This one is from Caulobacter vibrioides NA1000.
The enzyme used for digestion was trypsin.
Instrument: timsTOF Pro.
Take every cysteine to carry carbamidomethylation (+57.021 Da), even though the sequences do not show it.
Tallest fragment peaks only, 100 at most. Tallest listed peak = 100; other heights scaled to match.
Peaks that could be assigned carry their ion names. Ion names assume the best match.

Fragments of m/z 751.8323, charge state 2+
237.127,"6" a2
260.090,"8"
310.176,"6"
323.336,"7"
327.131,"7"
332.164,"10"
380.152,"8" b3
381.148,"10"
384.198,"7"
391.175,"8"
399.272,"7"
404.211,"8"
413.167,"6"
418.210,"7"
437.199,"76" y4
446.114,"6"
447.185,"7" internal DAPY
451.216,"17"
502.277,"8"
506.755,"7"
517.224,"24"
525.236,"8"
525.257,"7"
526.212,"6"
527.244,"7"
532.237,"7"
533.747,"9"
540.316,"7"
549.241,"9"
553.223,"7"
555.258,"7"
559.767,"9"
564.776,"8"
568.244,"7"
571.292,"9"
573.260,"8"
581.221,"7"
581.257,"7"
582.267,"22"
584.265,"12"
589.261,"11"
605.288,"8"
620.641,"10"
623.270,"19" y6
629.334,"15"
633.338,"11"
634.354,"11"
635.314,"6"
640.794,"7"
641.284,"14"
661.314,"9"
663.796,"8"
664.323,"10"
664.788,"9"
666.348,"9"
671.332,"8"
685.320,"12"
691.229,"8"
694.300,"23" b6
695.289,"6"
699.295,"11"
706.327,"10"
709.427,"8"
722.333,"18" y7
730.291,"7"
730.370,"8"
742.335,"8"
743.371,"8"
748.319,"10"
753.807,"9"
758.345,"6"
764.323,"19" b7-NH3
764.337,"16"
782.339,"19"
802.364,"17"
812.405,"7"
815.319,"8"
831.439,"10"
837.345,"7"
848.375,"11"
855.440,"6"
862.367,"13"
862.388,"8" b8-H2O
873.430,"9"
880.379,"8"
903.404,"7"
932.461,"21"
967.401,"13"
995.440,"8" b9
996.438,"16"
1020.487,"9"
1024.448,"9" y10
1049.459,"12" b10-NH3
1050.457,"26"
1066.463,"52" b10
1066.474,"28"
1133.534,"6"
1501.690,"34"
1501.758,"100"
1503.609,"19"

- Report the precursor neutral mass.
  Subtract 1.00728 from the m/z and multiply the result by 2: 1501.650 Da.

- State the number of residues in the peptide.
  14 residues.

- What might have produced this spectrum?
  TYDVTNSVDAPYAS (secure, 99%)

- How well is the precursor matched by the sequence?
  Calculation gives m/z 751.8359, hence an error of -4.8 ppm.

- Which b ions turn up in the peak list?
  b3, b6, b9 and b10.

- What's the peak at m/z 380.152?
  Assignment for m/z 380.152: b3, i.e. the first 3 residues (TYD), charge 1+.